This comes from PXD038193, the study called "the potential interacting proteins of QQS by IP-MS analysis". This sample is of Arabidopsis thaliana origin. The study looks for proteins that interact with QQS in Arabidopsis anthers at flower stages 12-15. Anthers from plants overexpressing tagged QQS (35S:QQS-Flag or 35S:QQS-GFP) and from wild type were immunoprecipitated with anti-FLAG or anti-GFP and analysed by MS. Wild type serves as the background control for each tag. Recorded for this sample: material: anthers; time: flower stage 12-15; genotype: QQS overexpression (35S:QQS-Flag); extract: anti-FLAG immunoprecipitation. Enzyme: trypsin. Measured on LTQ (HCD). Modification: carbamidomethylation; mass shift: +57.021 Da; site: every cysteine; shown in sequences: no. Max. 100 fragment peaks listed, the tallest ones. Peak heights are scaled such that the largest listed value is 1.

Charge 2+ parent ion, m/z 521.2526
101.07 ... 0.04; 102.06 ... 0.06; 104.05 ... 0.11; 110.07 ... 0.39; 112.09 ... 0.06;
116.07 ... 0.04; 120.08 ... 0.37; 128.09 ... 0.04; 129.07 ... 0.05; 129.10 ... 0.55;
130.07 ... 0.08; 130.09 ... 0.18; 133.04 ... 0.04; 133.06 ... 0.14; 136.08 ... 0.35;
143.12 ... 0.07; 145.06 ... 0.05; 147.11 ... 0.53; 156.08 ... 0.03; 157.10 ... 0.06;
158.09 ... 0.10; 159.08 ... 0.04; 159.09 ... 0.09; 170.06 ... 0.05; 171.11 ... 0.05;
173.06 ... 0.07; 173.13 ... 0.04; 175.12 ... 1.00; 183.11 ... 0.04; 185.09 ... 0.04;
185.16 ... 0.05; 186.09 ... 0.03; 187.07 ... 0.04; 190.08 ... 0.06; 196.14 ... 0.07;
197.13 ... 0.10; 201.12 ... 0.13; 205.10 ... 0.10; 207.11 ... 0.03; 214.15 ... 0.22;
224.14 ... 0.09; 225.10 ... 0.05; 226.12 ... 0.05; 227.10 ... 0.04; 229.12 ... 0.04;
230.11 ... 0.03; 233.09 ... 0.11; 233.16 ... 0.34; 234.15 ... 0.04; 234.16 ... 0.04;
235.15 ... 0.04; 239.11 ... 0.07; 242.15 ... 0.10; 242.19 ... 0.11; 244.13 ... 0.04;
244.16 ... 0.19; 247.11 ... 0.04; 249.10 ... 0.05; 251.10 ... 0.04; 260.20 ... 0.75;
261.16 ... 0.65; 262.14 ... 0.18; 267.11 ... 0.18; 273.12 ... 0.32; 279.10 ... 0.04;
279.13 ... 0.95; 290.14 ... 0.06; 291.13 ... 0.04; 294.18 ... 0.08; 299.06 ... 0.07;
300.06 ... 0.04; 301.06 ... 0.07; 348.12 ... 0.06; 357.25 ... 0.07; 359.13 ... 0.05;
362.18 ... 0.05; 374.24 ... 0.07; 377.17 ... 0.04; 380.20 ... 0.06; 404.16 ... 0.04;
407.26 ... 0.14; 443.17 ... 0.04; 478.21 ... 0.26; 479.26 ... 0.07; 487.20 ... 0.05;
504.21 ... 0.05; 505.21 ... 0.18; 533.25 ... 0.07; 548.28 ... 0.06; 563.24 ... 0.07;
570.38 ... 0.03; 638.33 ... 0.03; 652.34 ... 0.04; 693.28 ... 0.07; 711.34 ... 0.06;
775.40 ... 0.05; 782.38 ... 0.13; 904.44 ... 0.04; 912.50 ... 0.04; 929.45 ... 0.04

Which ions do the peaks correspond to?
* 102.06 = Imm-E
* 110.07 = Imm-H
* 129.10 = y1-H2O
* 130.09 = y1-NH3
* 147.11 = y1
* 159.09 = Imm-W
* 239.11 = a2
* 244.13 = y2-H2O
* 249.10 = b2-H2O
* 262.14 = y2
* 267.11 = b2
* 273.12 = y4-H2O 2+
* 362.18 = b3-H2O
* 377.17 = y3
* 380.20 = b3
* 479.26 = b4
* 563.24 = y4
* 775.40 = y6
* 904.44 = y7

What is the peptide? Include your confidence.
HELVWDDK (confidence 99%)

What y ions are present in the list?
y1, y2, y3, y4, y6 and y7.

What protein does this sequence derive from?
CCR4-NOT transcription complex subunit 11 (AN1_LOCUS22628, A0A654G253), residues 252 to 259; it is shared, with other genes numbering 5.

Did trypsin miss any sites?
No, none.